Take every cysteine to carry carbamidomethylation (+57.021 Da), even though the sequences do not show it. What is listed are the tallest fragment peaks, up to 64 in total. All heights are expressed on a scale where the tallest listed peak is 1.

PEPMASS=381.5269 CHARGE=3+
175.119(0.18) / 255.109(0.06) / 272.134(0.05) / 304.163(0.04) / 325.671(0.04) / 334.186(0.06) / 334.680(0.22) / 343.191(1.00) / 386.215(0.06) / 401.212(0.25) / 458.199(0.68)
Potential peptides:
  DRADQRPER (confidence 99%)
Modifications: none | Elemental formula: C44H75N19O17 | Monoisotopic mass: 1141.5588 Da | Precursor mass error: +0.0 ppm | Intensity explained: 96% | Bond coverage: 5 of 8 | Species: Ruegeria pomeroyi | Order not fixed by the main ion series: D1-R2, A3-D4, Q5-R6
Marked peaks: 175.119 (y(1)); 304.163 (y(2)); 401.212 (y(3)); 343.191 (y(5)^2+); 272.134 (b(2)); 458.199 (b(4)); 334.186 (y(5)-H2O^2+); 334.680 (y(5)-NH3^2+); 255.109 (b(2)-NH3)

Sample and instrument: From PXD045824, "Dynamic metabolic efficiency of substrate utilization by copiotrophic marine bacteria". Species listed for the study: Alteromonas macleodii and Ruegeria pomeroyi DSS-3. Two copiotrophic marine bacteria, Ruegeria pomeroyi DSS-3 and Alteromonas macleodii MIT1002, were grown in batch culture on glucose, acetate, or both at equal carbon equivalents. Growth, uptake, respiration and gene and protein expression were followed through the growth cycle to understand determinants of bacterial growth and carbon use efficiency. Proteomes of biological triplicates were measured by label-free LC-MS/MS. Protein extracts, tryptic digest; trap and C18 Reprosil-Gold nanoLC column, 190 min formic acid/acetonitrile gradient; Orbitrap Fusion, orbitrap MS1 at 240000 resolution, data-dependent ion-trap MS/MS, label-free. The sample: strain: DSS-3; material: cells; medium: acetate. Cleaved with trypsin. Acquired on Orbitrap Fusion.